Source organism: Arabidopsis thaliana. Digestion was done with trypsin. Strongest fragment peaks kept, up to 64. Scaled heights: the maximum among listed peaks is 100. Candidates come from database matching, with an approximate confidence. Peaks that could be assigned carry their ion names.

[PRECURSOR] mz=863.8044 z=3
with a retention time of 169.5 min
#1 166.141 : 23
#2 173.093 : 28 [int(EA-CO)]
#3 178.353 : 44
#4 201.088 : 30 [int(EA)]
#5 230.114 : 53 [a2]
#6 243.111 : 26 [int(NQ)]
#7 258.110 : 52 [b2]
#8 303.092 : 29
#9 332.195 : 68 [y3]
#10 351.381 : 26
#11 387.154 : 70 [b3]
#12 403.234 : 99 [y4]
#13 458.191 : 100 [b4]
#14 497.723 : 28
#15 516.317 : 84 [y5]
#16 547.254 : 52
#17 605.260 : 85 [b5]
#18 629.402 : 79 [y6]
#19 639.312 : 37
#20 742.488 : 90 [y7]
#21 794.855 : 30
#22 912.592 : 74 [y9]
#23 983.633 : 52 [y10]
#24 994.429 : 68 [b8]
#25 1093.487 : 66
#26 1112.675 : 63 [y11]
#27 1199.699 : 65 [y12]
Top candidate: [Carbamidomethyl]-AEEAFFNQVIALSEAGLLLLANAK 35%; AE[Carbamidomethyl]EAFFNQVIALSEAGLLLLANAK 20%; AEE[Carbamidomethyl]AFFNQVIALSEAGLLLLANAK 15%
Too few site-determining ions to place the modification firmly.